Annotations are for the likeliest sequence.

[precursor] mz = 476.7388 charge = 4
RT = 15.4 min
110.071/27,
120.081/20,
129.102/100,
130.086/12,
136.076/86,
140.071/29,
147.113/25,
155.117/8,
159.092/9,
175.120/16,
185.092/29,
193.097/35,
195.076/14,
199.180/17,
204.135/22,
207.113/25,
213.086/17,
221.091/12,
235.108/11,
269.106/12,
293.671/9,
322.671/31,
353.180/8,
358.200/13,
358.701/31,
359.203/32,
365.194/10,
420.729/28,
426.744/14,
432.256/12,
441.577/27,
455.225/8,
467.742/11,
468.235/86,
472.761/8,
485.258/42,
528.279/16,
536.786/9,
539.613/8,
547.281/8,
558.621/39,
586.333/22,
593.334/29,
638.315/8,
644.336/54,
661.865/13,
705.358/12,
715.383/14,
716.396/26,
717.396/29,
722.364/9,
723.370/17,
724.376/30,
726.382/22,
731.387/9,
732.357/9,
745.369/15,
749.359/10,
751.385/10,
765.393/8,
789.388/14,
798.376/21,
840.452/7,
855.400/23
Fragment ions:
110.071 imm. H
136.076 imm. Y
175.120 y1+
213.086 b2-H2O+
322.671 y6++
358.200 y10+++
432.256 y4+
441.577 y12+++
472.761 y9++
485.258 y13+++
528.279 y10-NH3++
536.786 y10++
539.613 y14+++
547.281 y5+
558.621 y15+++
593.334 y11++
644.336 y6+
661.865 y12++
Matches:
  ETGYMHIQATKPDTVGR (prob. 99%)
Formula: C81H130N24O27S; Calculated monoisotopic mass: 1902.9258 Da; Precursor mass error: +0.2 ppm; Share of listed intensity explained: 33%; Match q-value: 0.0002; Observed mass: 1902.926 Da; Residues the ladder does not order: E1-T2, A9-K11, T14-G16

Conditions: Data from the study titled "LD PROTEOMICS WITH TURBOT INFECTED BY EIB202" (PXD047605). The material is from Scophthalmus maximus. The sample: material: liver lipid droplets; time: 48 hours post-injection; treatment: PBS injection (control). Enzyme: trypsin. Instrument: Q Exactive HF, HCD.